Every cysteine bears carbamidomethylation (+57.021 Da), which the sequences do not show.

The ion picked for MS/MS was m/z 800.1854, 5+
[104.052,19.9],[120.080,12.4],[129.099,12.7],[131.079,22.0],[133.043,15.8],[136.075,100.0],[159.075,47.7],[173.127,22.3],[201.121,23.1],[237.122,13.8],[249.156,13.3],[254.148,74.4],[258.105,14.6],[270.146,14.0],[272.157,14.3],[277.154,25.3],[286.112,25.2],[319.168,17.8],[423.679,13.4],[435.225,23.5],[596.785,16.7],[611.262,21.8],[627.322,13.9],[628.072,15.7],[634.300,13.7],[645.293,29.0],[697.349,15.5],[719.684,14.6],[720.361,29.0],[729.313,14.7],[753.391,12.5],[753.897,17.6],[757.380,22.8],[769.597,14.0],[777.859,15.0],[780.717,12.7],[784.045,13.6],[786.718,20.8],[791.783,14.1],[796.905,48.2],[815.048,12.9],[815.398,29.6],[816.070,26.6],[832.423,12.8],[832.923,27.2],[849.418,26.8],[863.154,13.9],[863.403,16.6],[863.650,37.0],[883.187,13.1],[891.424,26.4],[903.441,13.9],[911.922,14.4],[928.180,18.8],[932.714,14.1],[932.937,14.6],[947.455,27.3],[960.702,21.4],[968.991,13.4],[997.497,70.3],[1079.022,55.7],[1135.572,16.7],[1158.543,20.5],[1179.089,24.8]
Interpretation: ASLYLSTHNGNMYTSSLYGCLASLLSHHSAQELAGSR
Conf.: probable, 90%
Modifications: only the fixed ones
Intensity explained: 61%
Species: Homo sapiens
Measured neutral mass: 3995.891 Da
Peak identities: 104.05 -> Imm-M, 131.08 -> a2, 133.04 -> Imm-C(cam), 136.08 -> Imm-Y, 159.08 -> b2, 173.13 -> internal-SL-CO, 201.12 -> internal-SL, 249.16 -> internal-LY-CO, 254.15 -> b3-H2O, 258.11 -> internal-QE, 272.16 -> b3, 277.15 -> internal-LY, 286.11 -> internal-NGN, 319.17 -> y3, 435.23 -> b4, 596.79 -> y11++, 645.29 -> b12++, 719.68 -> y20+++, 753.39 -> y14++, 753.90 -> y14++ M+1, 757.38 -> y21+++, 796.91 -> y15++, 815.40 -> y23+++, 832.42 -> y16++, 903.44 -> y25+++, 911.92 -> b17-H2O++, 968.99 -> y18++, 997.50 -> y19++, 1079.02 -> y20++, 1135.57 -> y21++, 1158.54 -> b11, 1179.09 -> y22++

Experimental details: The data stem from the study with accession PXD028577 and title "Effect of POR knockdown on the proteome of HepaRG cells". The sample derives from Homo sapiens. The protease used was trypsin. The instrument was 6550 iFunnel Q-TOF LC/MS.